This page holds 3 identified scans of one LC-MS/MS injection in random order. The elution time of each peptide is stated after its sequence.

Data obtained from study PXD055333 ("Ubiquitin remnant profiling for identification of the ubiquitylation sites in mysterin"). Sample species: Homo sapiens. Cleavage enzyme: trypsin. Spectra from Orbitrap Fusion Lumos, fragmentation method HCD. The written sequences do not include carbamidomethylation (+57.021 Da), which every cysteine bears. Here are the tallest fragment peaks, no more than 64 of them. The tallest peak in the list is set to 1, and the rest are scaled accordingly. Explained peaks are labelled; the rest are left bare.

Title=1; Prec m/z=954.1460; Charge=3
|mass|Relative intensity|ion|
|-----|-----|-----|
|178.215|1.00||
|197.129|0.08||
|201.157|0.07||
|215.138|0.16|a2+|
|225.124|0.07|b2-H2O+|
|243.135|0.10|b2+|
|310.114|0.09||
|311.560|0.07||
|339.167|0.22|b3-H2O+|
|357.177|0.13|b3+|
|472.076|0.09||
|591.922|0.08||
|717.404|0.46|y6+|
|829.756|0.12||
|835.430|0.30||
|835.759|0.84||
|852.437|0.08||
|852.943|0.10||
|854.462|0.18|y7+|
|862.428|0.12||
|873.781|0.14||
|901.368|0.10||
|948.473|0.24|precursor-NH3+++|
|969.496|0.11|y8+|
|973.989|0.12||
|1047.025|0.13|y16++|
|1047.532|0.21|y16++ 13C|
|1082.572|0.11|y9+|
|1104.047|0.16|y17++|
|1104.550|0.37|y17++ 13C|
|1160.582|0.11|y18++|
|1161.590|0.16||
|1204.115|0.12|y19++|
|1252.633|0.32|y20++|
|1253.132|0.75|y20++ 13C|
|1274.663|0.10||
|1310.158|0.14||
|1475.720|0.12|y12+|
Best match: ELNPSLNFK[GG]EVTYELDHPGFQIR (99%)
Eluted at 89.2 min

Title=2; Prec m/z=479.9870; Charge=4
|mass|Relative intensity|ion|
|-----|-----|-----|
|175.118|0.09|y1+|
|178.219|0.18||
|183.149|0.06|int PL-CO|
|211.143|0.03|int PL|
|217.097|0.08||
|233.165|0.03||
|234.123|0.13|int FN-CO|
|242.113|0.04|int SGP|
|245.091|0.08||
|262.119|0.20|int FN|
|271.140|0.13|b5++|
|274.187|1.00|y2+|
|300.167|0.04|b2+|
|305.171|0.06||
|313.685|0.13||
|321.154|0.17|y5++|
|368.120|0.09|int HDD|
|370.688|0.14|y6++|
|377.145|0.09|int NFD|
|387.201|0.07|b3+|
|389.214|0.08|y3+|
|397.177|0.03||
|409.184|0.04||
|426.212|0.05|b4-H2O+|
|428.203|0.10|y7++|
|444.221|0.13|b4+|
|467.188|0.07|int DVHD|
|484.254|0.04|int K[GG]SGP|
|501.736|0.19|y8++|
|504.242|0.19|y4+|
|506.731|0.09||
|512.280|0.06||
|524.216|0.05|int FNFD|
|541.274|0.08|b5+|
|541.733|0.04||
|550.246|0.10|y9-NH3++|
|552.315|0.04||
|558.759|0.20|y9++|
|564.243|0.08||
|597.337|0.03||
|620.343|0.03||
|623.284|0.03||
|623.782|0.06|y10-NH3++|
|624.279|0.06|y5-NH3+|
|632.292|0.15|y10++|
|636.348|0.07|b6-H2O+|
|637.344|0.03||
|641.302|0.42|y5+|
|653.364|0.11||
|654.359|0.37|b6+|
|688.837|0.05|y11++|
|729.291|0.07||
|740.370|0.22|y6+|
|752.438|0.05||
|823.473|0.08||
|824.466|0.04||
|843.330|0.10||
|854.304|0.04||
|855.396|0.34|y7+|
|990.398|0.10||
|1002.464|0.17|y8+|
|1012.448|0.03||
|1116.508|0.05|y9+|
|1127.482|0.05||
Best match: GK[GG]SGPLFNFDVHDDVR (99%)
Eluted at 64.8 min

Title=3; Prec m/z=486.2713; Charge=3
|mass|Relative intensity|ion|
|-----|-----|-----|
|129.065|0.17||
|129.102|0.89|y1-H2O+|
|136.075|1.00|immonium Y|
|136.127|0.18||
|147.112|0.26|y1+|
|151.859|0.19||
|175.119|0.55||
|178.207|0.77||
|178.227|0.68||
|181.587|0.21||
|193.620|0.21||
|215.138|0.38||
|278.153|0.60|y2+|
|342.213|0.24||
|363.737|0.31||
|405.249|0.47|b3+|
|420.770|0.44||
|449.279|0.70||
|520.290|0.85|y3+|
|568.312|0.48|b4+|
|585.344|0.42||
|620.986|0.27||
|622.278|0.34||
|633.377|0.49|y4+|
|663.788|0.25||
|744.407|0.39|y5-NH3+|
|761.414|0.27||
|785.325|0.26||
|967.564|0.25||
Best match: KLYYQQLK[GG]MK (99%)
Eluted at 45.9 min